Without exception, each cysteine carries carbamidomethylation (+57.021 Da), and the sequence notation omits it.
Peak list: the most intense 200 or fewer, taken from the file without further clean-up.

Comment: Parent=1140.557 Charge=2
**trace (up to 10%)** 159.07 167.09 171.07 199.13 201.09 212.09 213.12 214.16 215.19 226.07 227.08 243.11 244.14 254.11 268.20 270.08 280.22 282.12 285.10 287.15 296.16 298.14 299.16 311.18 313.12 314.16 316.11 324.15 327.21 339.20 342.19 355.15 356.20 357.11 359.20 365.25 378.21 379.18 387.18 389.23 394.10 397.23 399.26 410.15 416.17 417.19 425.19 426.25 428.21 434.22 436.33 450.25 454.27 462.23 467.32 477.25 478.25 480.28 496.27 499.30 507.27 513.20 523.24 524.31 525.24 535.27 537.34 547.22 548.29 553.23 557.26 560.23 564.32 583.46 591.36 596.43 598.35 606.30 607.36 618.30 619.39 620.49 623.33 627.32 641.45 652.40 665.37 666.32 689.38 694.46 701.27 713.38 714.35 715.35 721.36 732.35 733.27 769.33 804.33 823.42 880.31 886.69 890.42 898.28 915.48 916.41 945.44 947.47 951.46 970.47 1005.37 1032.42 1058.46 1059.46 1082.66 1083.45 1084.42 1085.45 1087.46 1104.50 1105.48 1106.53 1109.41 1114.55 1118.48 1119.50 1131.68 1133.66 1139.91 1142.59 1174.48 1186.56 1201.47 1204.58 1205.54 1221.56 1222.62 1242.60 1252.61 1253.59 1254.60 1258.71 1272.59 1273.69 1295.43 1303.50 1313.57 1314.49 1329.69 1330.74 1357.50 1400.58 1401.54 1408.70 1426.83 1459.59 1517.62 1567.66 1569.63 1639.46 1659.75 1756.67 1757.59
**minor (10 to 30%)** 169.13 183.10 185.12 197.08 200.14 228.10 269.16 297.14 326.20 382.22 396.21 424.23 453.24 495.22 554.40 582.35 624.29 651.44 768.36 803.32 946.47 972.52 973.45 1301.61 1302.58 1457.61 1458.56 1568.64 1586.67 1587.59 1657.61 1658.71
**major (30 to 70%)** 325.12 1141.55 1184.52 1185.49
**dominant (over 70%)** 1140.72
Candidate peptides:
1. AQPVQVAEGSEPDGFWEALGGK[Label:13C(6)15N(2)]: 0.99
Matched intensity: 23%
From protein: Gelsolin (GSN, P06396)
Taxon: Homo sapiens
Precursor neutral mass: 2279.099 Da
Peaks accounted for: 159.07 immonium W, 183.10 b2-17, 200.14 b2, 212.09 y2, 269.16 y3 or a3, 297.14 b3, 378.21 b4-18, 379.18 b4-17, 382.22 y4, 396.21 b4, 453.24 y5, 507.27 b5-17, 524.31 b5, 564.32 y6-18, 582.35 y6, 606.30 b6-17, 623.33 b6, 768.36 y7, 769.33 y7 isotope, 823.42 b8, 915.48 y8, 972.52 y9, 1087.46 y10, 1131.68 p-18(2+), 1184.52 y11, 1185.49 y11 isotope, 1313.57 y12, 1314.49 y12 isotope, 1400.58 y13, 1401.54 y13 isotope, 1457.61 y14, 1458.56 y14 isotope, 1586.67 y15, 1587.59 y15 isotope

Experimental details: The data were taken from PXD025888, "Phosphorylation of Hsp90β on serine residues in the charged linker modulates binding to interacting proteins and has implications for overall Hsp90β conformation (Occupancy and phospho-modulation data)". Sample: Homo sapiens. Analysis was carried out on Orbitrap Fusion. Low-resolution MS/MS; allow 0.5 m/z on fragment masses.